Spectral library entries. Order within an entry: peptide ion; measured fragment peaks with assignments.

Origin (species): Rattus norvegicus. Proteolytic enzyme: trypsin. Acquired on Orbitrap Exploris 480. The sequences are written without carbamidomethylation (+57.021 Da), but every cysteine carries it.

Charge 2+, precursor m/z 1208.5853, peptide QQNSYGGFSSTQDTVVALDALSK
120.081[11.7] [imm F] | 129.102[31.0] [y1-H2O] | 136.076[14.7] [imm Y] | 138.055[16.3] | 146.093[14.2] |
147.113[19.5] [y1] | 175.119[10.1] | 202.083[10.5] [int. NS] | 204.087[14.0] | 212.102[7.6] |
226.320[100.0] | 226.336[100.0] | 234.145[44.9] [y2] | 240.098[46.3] [b2-NH3] | 257.124[30.4] [b2] |
300.156[12.7] [int. ALD] | 347.229[25.3] [y3] | 354.141[24.8] [b3-NH3] | 371.168[15.3] [b3] | 371.194[12.2] [int. ALDA] |
413.178[15.4] | 418.266[38.9] [y4] | 423.162[77.1] | 441.172[44.9] [b4-NH3] | 458.200[12.5] [b4] |
484.277[9.8] | 533.292[46.0] [y5] | 558.230[13.6] | 575.261[8.9] | 576.243[9.0] |
586.227[26.1] | 603.252[12.1] [b5-H2O] | 604.240[19.5] [b5-NH3] | 621.260[7.4] [b5] | 646.376[33.2] [y6] |
660.275[10.2] [b6-H2O] | 661.260[11.2] [b6-NH3] | 717.414[88.3] [y7] | 718.278[14.4] [b7-NH3] | 742.308[8.8] |
816.481[52.2] [y8] | 864.361[8.6] [b8-H2O] | 865.350[9.2] [b8-NH3] | 915.548[21.7] [y9] | 923.410[7.9] |
935.356[8.5] | 951.394[7.5] [b9-H2O] | 1016.601[23.7] [y10] | 1131.628[25.9] [y11] | 1191.075[11.4] |
1199.589[14.5] [prec-H2O++] | 1200.085[45.8] | 1259.684[17.1] [y12] | 1360.729[21.6] [y13] | 1383.556[8.5] [b13-NH3] |
1447.767[38.3] [y14] | 1534.793[54.3] [y15] | 1582.678[11.0] [b15-H2O] | 1681.845[8.0] | 1738.869[23.5] |
1778.884[8.8] [y18-NH3] | 1795.898[50.4] [y18] | 1958.969[10.4] [y19] | 2045.990[9.3] [y20]
Conf.: confident, 99%

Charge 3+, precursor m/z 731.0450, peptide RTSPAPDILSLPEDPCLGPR
120.081[29.9] | 129.102[38.4] | 136.076[14.5] | 147.113[11.7] | 157.097[4.1] [int. SP-CO] |
159.092[4.6] | 171.113[4.0] [int. LG] | 173.129[5.9] [int. LS-CO] | 175.119[10.6] [y1] | 183.113[6.7] [int. LS-H2O] |
183.149[4.9] | 185.092[4.7] [int. SP] | 185.165[8.0] | 199.108[8.4] [int. PE-CO] | 201.123[5.4] [int. LS] |
213.087[15.0] [int. PD] | 213.160[6.0] | 215.139[21.3] | 225.123[5.1] | 226.118[8.4] |
226.327[21.9] | 227.103[9.4] [int. PE] | 228.134[3.7] | 243.134[3.6] | 260.197[3.6] |
276.134[3.7] | 296.197[3.5] | 298.176[4.7] [int. SLP] | 326.171[5.8] [int. PDI] | 329.194[3.9] [y3] |
342.129[9.6] [int. PED] | 423.223[6.4] | 513.278[25.1] [b5] | 541.309[5.3] | 608.352[3.9] |
662.311[8.7] | 699.361[80.7] [y6] | 725.358[62.0] [b7] | 775.392[7.6] | 810.447[5.2] [a8] |
814.387[10.9] [y7] | 826.407[4.0] | 838.442[40.8] [b8] | 887.427[12.1] | 922.455[6.7] |
943.431[9.2] [y8] | 951.529[7.7] [b9] | 1020.548[36.0] [b10-H2O] | 1034.492[4.9] | 1038.559[19.5] [b10] |
1040.482[100.0] [y9] | 1123.648[12.5] [a11] | 1147.579[6.0] | 1151.643[9.9] [b11] | 1212.641[10.6] |
1236.596[4.9] | 1240.601[8.8] [y11] | 1247.666[6.4] | 1387.665[6.2] | 1387.672[13.9] |
1460.774[7.9] | 1461.745[19.3] | 1499.724[3.6] | 2112.033[3.8]
Conf.: confident, 99%

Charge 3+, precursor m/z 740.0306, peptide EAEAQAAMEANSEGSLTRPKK
129.102[100.0] [y1-H2O] | 130.050[15.5] | 136.076[35.2] | 147.113[39.6] [y1] | 173.092[58.8] [a2] |
175.119[39.6] | 200.103[33.3] [int. AQ] | 201.087[75.3] [b2] | 201.124[12.4] [int. SL] | 204.134[16.4] |
210.026[22.7] | 211.009[22.4] | 221.104[13.0] | 226.156[12.4] [int. PK] | 226.318[24.2] |
226.334[49.3] | 258.145[25.1] [int. GSL] | 271.140[16.5] [int. AQA] | 284.124[16.8] | 299.138[12.2] |
311.136[18.0] [int. EAQ-H2O] | 312.119[67.3] [b3-H2O] | 329.147[13.5] [int. EAQ] | 330.129[26.7] [b3] | 332.127[13.1] [int. AME] |
337.150[12.6] | 344.238[12.2] | 367.198[27.4] | 368.201[38.4] | 371.229[14.1] |
372.232[14.1] | 372.261[20.8] [y3] | 383.156[35.0] [b4-H2O] | 400.182[11.2] [int. AEAQ] | 464.249[14.2] |
498.258[18.2] | 508.303[12.3] [y9++] | 511.215[11.7] [b5-H2O] | 538.310[10.6] | 539.309[29.3] |
582.252[16.4] [b6-H2O] | 592.971[13.7] | 593.303[22.1] | 629.411[16.0] [y5] | 723.358[19.4] |
886.547[45.8] [y8] | 1015.593[23.9] [y9] | 1023.440[17.1] | 1057.626[30.8] | 1102.623[26.5] [y10] |
1151.537[18.3] | 1216.667[43.0] [y11] | 1287.700[25.9] [y12] | 1287.705[27.6] | 1416.743[32.6] [y13] |
1416.749[15.9] | 1460.763[13.3] | 1547.786[41.6] [y14] | 1601.810[14.3] | 1618.823[80.9] [y15] |
1689.859[95.4] [y16] | 1817.916[34.5] [y17] | 1888.953[44.5] [y18] | 2017.993[12.9] [y19]
Conf.: confident, 99%